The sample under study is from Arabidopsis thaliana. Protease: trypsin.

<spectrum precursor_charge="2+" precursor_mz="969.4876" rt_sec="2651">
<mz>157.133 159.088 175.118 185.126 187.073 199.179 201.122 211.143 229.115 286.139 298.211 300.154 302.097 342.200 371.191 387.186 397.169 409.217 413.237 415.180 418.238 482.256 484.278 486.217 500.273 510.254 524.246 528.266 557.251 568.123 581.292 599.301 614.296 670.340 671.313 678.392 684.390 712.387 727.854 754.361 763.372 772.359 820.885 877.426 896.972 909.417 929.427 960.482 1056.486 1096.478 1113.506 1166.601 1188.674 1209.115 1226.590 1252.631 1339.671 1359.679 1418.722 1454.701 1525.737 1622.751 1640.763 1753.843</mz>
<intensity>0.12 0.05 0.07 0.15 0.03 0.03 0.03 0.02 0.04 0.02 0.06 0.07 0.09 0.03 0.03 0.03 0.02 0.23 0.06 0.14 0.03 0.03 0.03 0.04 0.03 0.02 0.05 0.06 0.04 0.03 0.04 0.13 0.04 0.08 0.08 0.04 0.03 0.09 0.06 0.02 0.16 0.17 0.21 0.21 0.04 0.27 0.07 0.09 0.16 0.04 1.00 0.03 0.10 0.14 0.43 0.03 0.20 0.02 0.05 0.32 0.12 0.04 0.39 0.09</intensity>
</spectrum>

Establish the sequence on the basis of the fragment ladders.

Neutral mass 1936.961 Da (precursor m/z 969.4876, 2+).

y ladder, read from the C-terminal end, beginning with water plus a proton (19.018):
y1 175.118: +156.100 = R
y3 409.217: +234.099 = possibly A + Y, or F + S, or H + P (order not shown)
y4 524.246: +115.029 = D
y5 671.313: +147.067 = F
y6 772.359: +101.046 = T
y7 909.417: +137.058 = H
y8 1056.486: +147.069 = F
y9 1113.506: +57.020 = G
y10 1226.590: +113.084 = L/I
y11 1339.671: +113.081 = L/I
y12 1454.701: +115.030 = D
y13 1525.737: +71.036 = A
y14 1640.763: +115.026 = tentatively D
y15 1753.843: +113.080 = L/I
The gap from the last y ion to the whole peptide (MH+) is 184.12, which corresponds to possibly A + L/I (order not shown)

b series, N-terminal end first, starting from the mass of a proton (1.007):
b2 185.126: +184.119 = possibly A + L/I (order not shown)
b3 298.211: +113.085 = L/I
b4 413.237: +115.026 = tentatively D
b5 484.278: +71.041 = A
b6 599.301: +115.023 = D
b7 712.387: +113.086 = L/I

From these steps alone: <184.119>L<115.026>ADLLGFHTFD<234.099>R. I and L are not distinguished.

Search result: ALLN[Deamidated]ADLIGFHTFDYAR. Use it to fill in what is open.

AL weighs 184.121, for the gap of 184.119.
N[Deamidated] weighs 115.027, for the gap of 115.026.
YA weighs 234.100, for the gap of 234.099.
Whole peptide: calculated 1936.968 Da, measured 1936.961.

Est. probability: 0.99
Fragment annotation: 175.12 y1; 409.22 y3; 524.25 y4; 671.31 y5; 772.36 y6; 909.42 y7; 1056.49 y8; 1113.51 y9; 557.25 y9++; 1226.59 y10; 1339.67 y11; 670.34 y11++; 1454.70 y12; 727.85 y12++; 1525.74 y13; 763.37 y13++; 1640.76 y14; 820.89 y14++; 1753.84 y15; 877.43 y15++; 185.13 b2; 298.21 b3; 413.24 b4; 484.28 b5; 599.30 b6; 712.39 b7; 1096.48 y9-NH3; 1622.75 y14-H2O; 581.29 b6-H2O; 157.13 a2; 684.39 a7; 960.48 prec-H2O++; 201.12 LN[Deamidated]-CO internal; 229.12 LN[Deamidated] internal; 300.15 LN[Deamidated]A internal; 302.10 N[Deamidated]AD internal; 342.20 LLN[Deamidated] internal; 415.18 LN[Deamidated]AD internal